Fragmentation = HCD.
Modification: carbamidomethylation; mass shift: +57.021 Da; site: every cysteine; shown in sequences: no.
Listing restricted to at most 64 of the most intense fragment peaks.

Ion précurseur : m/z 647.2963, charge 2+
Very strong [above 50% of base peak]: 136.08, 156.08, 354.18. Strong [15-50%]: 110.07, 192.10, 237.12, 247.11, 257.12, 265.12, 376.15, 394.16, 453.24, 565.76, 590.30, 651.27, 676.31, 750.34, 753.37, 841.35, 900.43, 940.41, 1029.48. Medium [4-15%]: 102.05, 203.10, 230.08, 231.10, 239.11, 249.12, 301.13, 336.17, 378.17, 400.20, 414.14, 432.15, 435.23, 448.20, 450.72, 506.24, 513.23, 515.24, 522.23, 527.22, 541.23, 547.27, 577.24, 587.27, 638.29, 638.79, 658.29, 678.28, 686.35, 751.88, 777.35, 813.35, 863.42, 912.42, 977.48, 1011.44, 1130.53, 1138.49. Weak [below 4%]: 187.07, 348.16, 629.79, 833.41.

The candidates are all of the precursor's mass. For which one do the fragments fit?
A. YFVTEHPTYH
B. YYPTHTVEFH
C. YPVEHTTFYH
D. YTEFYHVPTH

It's D: YTEFYHVPTH. For the b and y ions, the match counts are 4 for A, 3 for B, 3 for C and 17 for D.

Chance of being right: 99%
Peak identities:
156.08	y1 +H
257.12	y2 +T
354.18	y3 +P
453.24	y4 +V
590.30	y5 +H
753.37	y6 +Y
900.43	y7 +F
450.72	y7++
1029.48	y8 +E
515.24	y8++
1130.53	y9 +T
565.76	y9++
265.12	b2 +YT
394.16	b3 +E
541.23	b4 +F
841.35	b6 +YH
940.41	b7 +V
239.11	y2-H2O
336.17	y3-H2O
435.23	y4-H2O
506.24	y8-H2O++
247.11	b2-H2O
376.15	b3-H2O
237.12	a2
513.23	a4
813.35	a6
912.42	a7
638.29	prec-H2O++
203.10	int TE-CO
231.10	int TE
301.13	int YH
378.17	int TEF
400.20	int YHV
448.20	int FYH
547.27	int FYHV
577.24	int EFYH
102.05	E immonium
110.07	H immonium
136.08	Y immonium
638.79	prec-H2O++ iso1